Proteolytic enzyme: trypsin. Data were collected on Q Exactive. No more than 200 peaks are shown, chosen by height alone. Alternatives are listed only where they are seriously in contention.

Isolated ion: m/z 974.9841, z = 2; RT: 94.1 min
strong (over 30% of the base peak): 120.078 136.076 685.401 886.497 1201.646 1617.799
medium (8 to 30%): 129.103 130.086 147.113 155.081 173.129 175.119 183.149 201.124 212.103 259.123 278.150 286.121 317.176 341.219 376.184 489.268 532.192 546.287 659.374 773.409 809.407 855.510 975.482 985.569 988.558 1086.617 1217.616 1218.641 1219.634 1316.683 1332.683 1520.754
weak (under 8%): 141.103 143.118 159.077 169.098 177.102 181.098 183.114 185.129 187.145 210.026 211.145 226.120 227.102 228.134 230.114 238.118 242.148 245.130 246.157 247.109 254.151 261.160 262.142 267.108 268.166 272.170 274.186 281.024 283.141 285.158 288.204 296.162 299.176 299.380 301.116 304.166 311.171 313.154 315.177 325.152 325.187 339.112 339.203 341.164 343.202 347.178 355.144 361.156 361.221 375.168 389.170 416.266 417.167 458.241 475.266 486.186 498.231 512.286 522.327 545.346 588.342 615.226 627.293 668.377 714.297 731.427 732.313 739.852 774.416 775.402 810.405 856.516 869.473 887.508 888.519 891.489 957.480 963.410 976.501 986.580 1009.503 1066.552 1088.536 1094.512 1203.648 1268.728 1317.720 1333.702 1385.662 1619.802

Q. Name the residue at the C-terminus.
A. The residue is lysine (K).

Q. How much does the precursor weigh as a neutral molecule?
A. Evaluating 2 × (m/z − 1.00728) gives 1947.954 Da.

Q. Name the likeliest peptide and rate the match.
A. ISMPGMMDTVLNLGLNDK (almost certain, 99%)

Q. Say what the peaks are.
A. 147.113 y1 +K, 262.142 y2 +D, 376.184 y3 +N, 489.268 y4 +L, 546.287 y5 +G, 659.374 y6 +L, 773.409 y7 +N, 886.497 y8 +L, 985.569 y9 +V, 1086.617 y10 +T, 1201.646 y11 +D, 1332.683 y12 +M, 1520.754 y14 +GM, 1617.799 y15 +P, 809.407 y15^2, 201.124 b2 +IS, 129.103 y1-H2O, 130.086 y1-NH3, 869.473 y8-NH3, 183.114 b2-H2O, 1385.662 b13-H2O, 173.129 a2, 304.166 a3, 285.158 int NLG, 286.121 int MPG, 341.219 int LNL, 417.167 int MPGM, 532.192 int PGMMD, 774.416 y7 iso1, 887.508 y8 iso1, 986.580 y9 iso1

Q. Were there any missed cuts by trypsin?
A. The peptide contains none.

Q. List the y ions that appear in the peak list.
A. y1, y2, y3, y4, y5, y6, y7, y8, y9, y10, y11, y12, y14 and y15.

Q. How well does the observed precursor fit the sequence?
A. Against the calculated m/z of 974.9807, the error is +3.5 ppm.